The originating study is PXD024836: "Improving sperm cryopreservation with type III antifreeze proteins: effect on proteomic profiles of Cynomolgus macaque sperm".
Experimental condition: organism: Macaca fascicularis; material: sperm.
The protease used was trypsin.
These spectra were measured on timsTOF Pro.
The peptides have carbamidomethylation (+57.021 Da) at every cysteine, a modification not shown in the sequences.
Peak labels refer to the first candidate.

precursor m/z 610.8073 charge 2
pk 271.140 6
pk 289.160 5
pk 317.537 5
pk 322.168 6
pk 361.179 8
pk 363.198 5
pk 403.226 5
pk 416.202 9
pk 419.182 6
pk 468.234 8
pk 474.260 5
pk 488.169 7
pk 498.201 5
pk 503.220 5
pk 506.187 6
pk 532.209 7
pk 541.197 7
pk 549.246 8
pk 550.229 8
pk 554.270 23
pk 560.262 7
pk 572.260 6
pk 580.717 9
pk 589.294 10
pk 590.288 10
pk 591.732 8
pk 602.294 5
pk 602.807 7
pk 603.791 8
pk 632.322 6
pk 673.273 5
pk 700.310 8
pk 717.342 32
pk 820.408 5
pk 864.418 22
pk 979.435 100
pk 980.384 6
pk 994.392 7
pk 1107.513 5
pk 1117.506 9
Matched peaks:
| m/z | ion |
|---|---|
| 979.44 | y(8) |
| 717.34 | y(6) |
| 554.27 | y(9) 2+ |
| 864.42 | y(7) |
| 589.29 | y(5) |
| 700.31 | y(6)-NH3 |
| 572.26 | y(5)-NH3 |
| 506.19 | int DFQD |
| 632.32 | b(5) |
| 403.23 | y(3) |
| 474.26 | y(4) |
| 1107.51 | y(9) |
| 602.29 | precursor-NH3 2+ |
Candidates, best first: {"LKDFQDALDR": "99%"}
Chemical formula: C53H85N15O18
Monoisotopic mass: 1219.6197 Da
Bond coverage: 7 of 9
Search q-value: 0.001